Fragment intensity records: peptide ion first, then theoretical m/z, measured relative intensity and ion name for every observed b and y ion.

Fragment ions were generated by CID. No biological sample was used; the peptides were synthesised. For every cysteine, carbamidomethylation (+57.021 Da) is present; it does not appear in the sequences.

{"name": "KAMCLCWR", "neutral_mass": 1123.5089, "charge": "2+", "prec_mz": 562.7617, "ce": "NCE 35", "peak_list": [[175.119,3,"y1+"],[200.139,4,"b2+"],[331.180,4,"b3+"],[361.198,8,"y2+"],[397.675,3,"y5++"],[463.196,6,"y6++"],[475.706,3,"b7++"],[491.210,5,"b4+"],[498.714,4,"y7++"],[521.229,27,"y3+"],[604.295,7,"b5+"],[634.313,27,"y4+"],[764.325,6,"b6+"],[794.344,49,"y5+"],[925.384,82,"y6+"],[950.405,6,"b7+"],[996.421,100,"y7+"]]}

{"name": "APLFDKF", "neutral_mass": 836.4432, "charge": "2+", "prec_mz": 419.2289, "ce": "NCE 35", "peak_list": [[166.086,10,"y1+"],[169.097,11,"b2+"],[282.181,8,"b3+"],[294.181,5,"y2+"],[335.184,24,"y5++"],[336.689,3,"b6++"],[383.710,100,"y6++"],[409.208,10,"y3+"],[429.250,3,"b4+"],[544.277,4,"b5+"],[556.277,27,"y4+"],[669.361,35,"y5+"],[672.372,13,"b6+"],[766.413,4,"y6+"]]}

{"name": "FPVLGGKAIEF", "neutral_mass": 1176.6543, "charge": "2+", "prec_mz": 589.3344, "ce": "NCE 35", "peak_list": [[166.086,2,"y1+"],[245.128,16,"b2+"],[295.129,5,"y2+"],[344.197,23,"b3+"],[385.732,1,"b8++"],[442.274,5,"b9++"],[457.281,32,"b4+"],[467.274,4,"y9++"],[479.250,3,"y4+"],[506.795,40,"b10++"],[514.302,8,"b5+"],[515.800,55,"y10++"],[571.324,14,"b6+"],[607.345,2,"y5+"],[664.366,15,"y6+"],[699.419,4,"b7+"],[721.388,100,"y7+"],[770.456,6,"b8+"],[834.472,64,"y8+"],[883.540,41,"b9+"],[933.540,29,"y9+"],[1012.583,21,"b10+"],[1030.593,3,"y10+"]]}

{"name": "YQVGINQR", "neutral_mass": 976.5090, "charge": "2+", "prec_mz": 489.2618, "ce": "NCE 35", "peak_list": [[292.129,74,"b2+"],[303.178,3,"y2+"],[343.701,1,"y6++"],[391.198,28,"b3+"],[407.730,5,"y7++"],[417.220,18,"y3+"],[448.219,3,"b4+"],[530.305,5,"y4+"],[561.303,7,"b5+"],[587.326,61,"y5+"],[675.346,6,"b6+"],[686.394,100,"y6+"]]}

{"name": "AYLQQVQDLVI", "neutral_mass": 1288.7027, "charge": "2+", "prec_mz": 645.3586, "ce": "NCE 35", "peak_list": [[231.170,14,"y2+"],[348.192,9,"b3+"],[459.281,9,"y4+"],[476.250,9,"b4+"],[587.340,36,"y5+"],[604.309,45,"b5+"],[686.408,14,"y6+"],[703.377,36,"b6+"],[814.467,14,"y7+"],[831.436,27,"b7+"],[942.525,9,"y8+"],[946.463,23,"b8+"],[1059.547,100,"b9+"],[1158.615,18,"b10+"]]}

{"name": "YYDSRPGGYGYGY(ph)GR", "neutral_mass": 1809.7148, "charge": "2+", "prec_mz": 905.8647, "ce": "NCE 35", "peak_list": [[532.192,2,"y4+"],[563.721,1,"y10++"],[641.772,2,"y11++"],[685.294,100,"b5+"],[695.255,3,"y5+"],[742.801,9,"y13++"],[752.276,5,"y6+"],[790.298,1,"b13++"],[824.333,3,"y14++"],[839.368,3,"b7+"],[896.390,18,"b8+"],[915.340,2,"y7+"],[972.361,5,"y8+"],[1029.383,3,"y9+"],[1059.453,3,"b9+"],[1116.474,2,"b10+"],[1126.435,25,"y10+"],[1279.538,2,"b11+"]]}

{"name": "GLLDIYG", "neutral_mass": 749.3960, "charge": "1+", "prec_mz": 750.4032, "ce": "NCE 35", "peak_list": [[239.103,3,"y2+"],[284.197,3,"b3+"],[352.187,3,"y3+"],[399.224,25,"b4+"],[467.214,7,"y4+"],[512.308,100,"b5+"],[580.298,2,"y5+"],[675.371,85,"b6+"]]}

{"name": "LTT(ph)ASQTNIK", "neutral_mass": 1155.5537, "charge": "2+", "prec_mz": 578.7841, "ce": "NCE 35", "peak_list": [[215.139,28,"b2+"],[260.197,12,"y2+"],[302.177,1,"y5++"],[345.693,1,"y6++"],[374.240,17,"y3+"],[381.211,4,"y7++"],[396.153,18,"b3+"],[467.190,13,"b4+"],[471.718,13,"y8++"],[475.287,62,"y4+"],[522.242,29,"y9++"],[554.222,35,"b5+"],[603.346,28,"y5+"],[682.281,5,"b6+"],[690.378,100,"y6+"],[761.415,41,"y7+"],[783.328,5,"b7+"],[897.371,2,"b8+"],[942.429,44,"y8+"],[1010.455,12,"b9+"],[1043.477,2,"y9+"]]}

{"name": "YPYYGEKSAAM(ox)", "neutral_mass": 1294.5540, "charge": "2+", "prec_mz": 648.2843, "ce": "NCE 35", "peak_list": [[237.090,8,"y2+"],[261.123,21,"b2+"],[262.131,1,"y5++"],[326.652,5,"y6++"],[395.159,4,"y4+"],[424.187,31,"b3+"],[436.695,1,"y8++"],[518.226,12,"y9++"],[523.254,12,"y5+"],[530.243,3,"b9++"],[565.761,14,"b10++"],[566.753,100,"y10++"],[587.250,19,"b4+"],[709.319,84,"y7+"],[773.314,6,"b6+"],[872.382,58,"y8+"],[901.409,6,"b7+"],[988.441,3,"b8+"],[1035.445,44,"y9+"],[1059.478,12,"b9+"],[1130.515,30,"b10+"],[1132.498,5,"y10+"]]}

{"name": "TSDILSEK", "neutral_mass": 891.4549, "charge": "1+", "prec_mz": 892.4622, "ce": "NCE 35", "peak_list": [[276.155,5,"y2+"],[304.114,14,"b3+"],[363.187,59,"y3+"],[417.198,24,"b4+"],[476.271,52,"y4+"],[530.282,22,"b5+"],[589.356,100,"y5+"],[617.314,13,"b6+"],[704.383,23,"y6+"],[746.357,14,"b7+"]]}